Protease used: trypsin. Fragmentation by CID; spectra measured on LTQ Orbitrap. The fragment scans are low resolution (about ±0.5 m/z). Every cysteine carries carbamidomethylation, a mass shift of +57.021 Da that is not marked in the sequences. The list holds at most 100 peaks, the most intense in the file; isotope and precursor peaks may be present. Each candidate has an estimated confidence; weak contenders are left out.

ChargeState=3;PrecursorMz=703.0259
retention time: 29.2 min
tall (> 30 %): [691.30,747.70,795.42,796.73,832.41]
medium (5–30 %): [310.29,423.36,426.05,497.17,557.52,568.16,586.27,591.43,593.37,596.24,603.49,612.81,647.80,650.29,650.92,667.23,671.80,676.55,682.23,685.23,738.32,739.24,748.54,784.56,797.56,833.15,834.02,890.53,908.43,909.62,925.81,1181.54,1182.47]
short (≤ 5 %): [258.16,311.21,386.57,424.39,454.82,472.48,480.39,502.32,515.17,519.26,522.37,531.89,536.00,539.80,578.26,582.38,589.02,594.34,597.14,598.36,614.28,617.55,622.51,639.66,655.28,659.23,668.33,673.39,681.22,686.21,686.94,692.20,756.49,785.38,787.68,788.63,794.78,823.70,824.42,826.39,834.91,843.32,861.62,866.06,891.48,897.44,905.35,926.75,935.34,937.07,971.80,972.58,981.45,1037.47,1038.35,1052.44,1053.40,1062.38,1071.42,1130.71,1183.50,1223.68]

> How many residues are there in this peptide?
It contains 20 residues.

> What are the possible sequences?
EQGEAVAAKGEELSDAVIYK
Posterior probability: 0.99

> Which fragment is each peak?
747.70 y14++, 691.30 b14-H2O++ or y6-NH3+, 795.42 y7+, 832.41 y16++, 796.73 y15++, 925.81 y18++, 596.24 b6-H2O+, 676.55 y12++, 1181.54 b12-H2O+, 591.43 b12-H2O++, 497.17 b5-H2O+, 667.23 b7-H2O+ or y12-H2O++, 647.80 b13-H2O++, 890.53 y8-H2O+ or b18-H2O++, 908.43 y8+, 586.27 a6+, 784.56 b16-H2O++, 423.36 y3+, 738.32 b8-H2O+ or y14-H2O++, 310.29 y2+, 593.37 y5+, 1182.47 b12-H2O+ iso1, 685.23 b7+, 909.62 y8+ iso1, 258.16 b2+, 522.37 y4+, 614.28 b6+, 1223.68 y11+, 597.14 b6-H2O+ iso1, 1037.47 y9+, 515.17 b5+, 424.39 y3+ iso1, 756.49 b8+

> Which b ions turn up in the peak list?
b2, b5, b6, b7 and b8.

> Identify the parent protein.
phenylalanine--tRNA ligase (Tb11.22.0005, Q386S3), residues 48 to 67.

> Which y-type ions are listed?
y2, y3, y4, y5, y7, y8, y9, y11, y12, y14, y15, y16 and y18.